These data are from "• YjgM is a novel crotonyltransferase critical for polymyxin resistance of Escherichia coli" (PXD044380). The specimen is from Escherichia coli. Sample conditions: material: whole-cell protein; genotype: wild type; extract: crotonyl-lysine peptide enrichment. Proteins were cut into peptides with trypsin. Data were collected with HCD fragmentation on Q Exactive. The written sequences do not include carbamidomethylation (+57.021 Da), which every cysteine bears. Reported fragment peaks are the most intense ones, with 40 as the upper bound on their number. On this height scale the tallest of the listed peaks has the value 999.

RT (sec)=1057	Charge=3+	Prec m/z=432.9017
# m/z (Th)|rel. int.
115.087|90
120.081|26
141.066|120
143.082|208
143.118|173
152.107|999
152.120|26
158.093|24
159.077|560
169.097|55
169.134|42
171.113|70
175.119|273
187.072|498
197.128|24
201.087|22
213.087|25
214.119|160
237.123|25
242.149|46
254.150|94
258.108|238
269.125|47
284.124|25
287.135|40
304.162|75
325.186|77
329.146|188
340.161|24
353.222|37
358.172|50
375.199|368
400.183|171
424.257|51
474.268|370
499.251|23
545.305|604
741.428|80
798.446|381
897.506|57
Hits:
- DAAAAVGK(+68.03)AVAER | 0.99
Formula: C55H93N17O19
Calculated mass: 1295.6834 Da
Precursor mass error: -0.1 ppm
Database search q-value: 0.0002
Protein match: Large ribosomal subunit protein uL18 (rplR, P0C020)
Position in protein: 69-81
Peak assignments: 115.087 [internal-AA-CO], 143.082 [internal-AA], 143.118 [internal-AV-CO], 158.093 [y1-NH3], 159.077 [a2], 171.113 [internal-AV], 175.119 [y1], 187.072 [b2], 201.087 [internal-AE], 214.119 [internal-AAA], 242.149 [internal-AAV], 254.150 [internal-GK(+68.03)], 258.108 [b3], 287.135 [y2-NH3], 304.162 [y2], 325.186 [internal-GK(+68.03)A], 329.146 [b4], 353.222 [internal-VGK(+68.03)], 358.172 [y3-NH3], 375.199 [y3], 400.183 [b5], 424.257 [internal-AVGK(+68.03)], 474.268 [y4], 499.251 [b6], 545.305 [y5], 741.428 [y6], 798.446 [y7]